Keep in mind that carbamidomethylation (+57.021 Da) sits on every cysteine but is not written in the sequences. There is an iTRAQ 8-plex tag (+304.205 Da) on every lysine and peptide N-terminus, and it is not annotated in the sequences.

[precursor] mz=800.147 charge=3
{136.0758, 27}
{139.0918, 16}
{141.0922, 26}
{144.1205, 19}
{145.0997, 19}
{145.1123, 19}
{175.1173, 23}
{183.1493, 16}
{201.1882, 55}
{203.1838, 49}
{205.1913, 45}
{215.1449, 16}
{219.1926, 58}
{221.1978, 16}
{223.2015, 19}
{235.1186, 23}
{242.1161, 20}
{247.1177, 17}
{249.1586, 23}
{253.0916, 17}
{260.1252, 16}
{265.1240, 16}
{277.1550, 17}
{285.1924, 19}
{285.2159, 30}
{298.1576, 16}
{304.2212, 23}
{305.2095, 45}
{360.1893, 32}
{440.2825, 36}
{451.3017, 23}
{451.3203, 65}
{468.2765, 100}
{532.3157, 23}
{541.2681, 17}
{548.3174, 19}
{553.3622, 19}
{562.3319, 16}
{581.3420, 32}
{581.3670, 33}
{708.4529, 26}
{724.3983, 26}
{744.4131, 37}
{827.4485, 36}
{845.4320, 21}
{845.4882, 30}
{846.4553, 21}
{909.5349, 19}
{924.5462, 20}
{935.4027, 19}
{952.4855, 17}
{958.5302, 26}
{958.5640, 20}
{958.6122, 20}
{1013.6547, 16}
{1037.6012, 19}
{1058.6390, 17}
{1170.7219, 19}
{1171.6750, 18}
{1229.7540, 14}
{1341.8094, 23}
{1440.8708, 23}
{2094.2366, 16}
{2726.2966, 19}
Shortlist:
  YLYTLVITDKEK: 99%
Chemical formula: C91[13C]21H184N23[15N]3O30; Calculated mass: 2397.4287 Da; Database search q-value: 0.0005; From protein: Large ribosomal subunit protein eL38 (RPL38, A0ABI8A8M0); Residues: 41-52; Organism: Felis catus; Precursor neutral mass: 2397.419 Da; Residues the ladder does not order: T4-L5, T8-E11
Identified fragments:
{136.0758, 27} Imm-Y
{139.0918, 16} unassigned
{141.0922, 26} unassigned
{144.1205, 19} unassigned
{145.0997, 19} unassigned
{145.1123, 19} unassigned
{175.1173, 23} unassigned
{183.1493, 16} unassigned
{201.1882, 55} unassigned
{203.1838, 49} unassigned
{205.1913, 45} unassigned
{215.1449, 16} unassigned
{219.1926, 58} unassigned
{221.1978, 16} unassigned
{223.2015, 19} unassigned
{235.1186, 23} unassigned
{242.1161, 20} unassigned
{247.1177, 17} unassigned
{249.1586, 23} unassigned
{253.0916, 17} unassigned
{260.1252, 16} unassigned
{265.1240, 16} unassigned
{277.1550, 17} unassigned
{285.1924, 19} unassigned
{285.2159, 30} unassigned
{298.1576, 16} unassigned
{304.2212, 23} unassigned
{305.2095, 45} unassigned
{360.1893, 32} unassigned
{440.2825, 36} a(1)
{451.3017, 23} unassigned
{451.3203, 65} y(1)
{468.2765, 100} b(1)
{532.3157, 23} unassigned
{541.2681, 17} unassigned
{548.3174, 19} unassigned
{553.3622, 19} a(2)
{562.3319, 16} unassigned
{581.3420, 32} unassigned
{581.3670, 33} b(2)
{708.4529, 26} unassigned
{724.3983, 26} unassigned
{744.4131, 37} b(3)
{827.4485, 36} b(4)-H2O
{845.4320, 21} unassigned
{845.4882, 30} unassigned
{846.4553, 21} unassigned
{909.5349, 19} y(10)^2
{924.5462, 20} unassigned
{935.4027, 19} unassigned
{952.4855, 17} unassigned
{958.5302, 26} unassigned
{958.5640, 20} b(5)
{958.6122, 20} unassigned
{1013.6547, 16} unassigned
{1037.6012, 19} unassigned
{1058.6390, 17} unassigned
{1170.7219, 19} b(7)
{1171.6750, 18} unassigned
{1229.7540, 14} unassigned
{1341.8094, 23} y(6)
{1440.8708, 23} y(7)
{2094.2366, 16} unassigned
{2726.2966, 19} unassigned

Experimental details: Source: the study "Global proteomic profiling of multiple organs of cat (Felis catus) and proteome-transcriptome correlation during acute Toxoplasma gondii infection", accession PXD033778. Taxon: Felis catus. Sample conditions: time: 7 days post-infection. Enzyme used for proteolysis: trypsin. The peptides were measured on TripleTOF 5600.